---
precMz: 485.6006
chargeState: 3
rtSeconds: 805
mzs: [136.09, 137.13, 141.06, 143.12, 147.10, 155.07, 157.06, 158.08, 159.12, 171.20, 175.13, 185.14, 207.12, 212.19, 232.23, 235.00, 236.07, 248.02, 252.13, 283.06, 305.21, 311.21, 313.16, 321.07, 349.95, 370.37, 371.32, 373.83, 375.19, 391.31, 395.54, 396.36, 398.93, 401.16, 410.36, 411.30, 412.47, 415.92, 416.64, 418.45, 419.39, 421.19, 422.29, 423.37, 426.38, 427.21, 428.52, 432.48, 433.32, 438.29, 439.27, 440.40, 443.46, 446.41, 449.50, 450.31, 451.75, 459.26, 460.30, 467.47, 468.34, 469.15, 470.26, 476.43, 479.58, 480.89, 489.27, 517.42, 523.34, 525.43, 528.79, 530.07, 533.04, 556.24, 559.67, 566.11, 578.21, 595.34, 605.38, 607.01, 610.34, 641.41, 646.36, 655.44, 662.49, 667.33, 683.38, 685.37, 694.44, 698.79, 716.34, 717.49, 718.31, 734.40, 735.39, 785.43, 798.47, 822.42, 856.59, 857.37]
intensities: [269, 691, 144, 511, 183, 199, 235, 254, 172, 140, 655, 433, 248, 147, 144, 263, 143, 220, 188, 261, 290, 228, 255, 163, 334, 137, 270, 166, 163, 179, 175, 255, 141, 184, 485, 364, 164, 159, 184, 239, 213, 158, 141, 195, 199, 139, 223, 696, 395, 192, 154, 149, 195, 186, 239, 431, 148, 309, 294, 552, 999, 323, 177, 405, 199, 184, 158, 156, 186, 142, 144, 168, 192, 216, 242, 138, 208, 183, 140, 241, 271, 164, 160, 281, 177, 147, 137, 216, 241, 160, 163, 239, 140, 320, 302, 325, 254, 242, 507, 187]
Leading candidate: unidentified

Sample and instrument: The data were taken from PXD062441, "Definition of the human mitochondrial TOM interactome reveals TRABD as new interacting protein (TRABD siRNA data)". Taxonomy: Homo sapiens. Conditions of this sample: strain: HEK293 Flp-In T-REx; material: whole cell lysate; medium: SILAC DMEM high glucose with 10% dialyzed FBS; time: 72 h after siRNA transfection; silac mix: TRABD siRNA versus non-targeting siRNA. The digestion used trypsin. Measured on Orbitrap Ascend (HCD). Fragment masses are of low resolution, good to about 0.5 m/z.